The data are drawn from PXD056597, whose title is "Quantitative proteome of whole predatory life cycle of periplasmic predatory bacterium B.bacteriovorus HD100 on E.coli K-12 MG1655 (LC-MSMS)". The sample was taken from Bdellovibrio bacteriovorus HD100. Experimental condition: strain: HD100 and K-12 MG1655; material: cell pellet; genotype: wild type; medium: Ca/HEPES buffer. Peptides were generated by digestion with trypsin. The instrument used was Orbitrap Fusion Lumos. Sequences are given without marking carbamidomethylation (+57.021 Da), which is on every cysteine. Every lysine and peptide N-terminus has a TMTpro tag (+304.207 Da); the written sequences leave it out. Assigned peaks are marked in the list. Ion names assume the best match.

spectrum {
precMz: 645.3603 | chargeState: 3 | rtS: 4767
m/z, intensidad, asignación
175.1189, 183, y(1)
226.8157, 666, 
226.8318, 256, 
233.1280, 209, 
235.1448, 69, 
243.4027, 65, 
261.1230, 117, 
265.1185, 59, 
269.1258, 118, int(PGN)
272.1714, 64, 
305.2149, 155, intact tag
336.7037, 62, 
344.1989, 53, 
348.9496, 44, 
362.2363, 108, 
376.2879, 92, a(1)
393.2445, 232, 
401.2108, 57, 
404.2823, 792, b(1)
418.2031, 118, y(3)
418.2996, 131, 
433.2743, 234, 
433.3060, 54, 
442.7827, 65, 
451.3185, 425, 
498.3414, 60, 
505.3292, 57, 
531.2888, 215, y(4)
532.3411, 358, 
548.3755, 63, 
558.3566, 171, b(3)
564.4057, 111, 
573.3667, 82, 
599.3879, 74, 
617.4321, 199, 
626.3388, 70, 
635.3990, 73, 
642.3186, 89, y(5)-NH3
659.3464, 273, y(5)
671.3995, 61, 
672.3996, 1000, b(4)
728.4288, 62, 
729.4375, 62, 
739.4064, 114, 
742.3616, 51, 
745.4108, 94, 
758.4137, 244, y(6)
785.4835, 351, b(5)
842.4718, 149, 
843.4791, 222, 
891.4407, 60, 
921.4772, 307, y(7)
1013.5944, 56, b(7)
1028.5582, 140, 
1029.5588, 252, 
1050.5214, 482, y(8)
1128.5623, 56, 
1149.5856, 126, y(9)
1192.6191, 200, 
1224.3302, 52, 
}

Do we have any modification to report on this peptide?
No, there is none to report.

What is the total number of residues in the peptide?
Residues: 14.

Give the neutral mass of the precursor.
The neutral mass is 1933.059 Da, from (m/z − 1.00728) × 3.

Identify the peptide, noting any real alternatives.
VPGNLVEYVQIQDR (very strong)

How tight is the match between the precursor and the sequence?
Referenced to the computed m/z of 645.3604, the error is -0.2 ppm.

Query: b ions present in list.
b1, b3, b4, b5 and b7.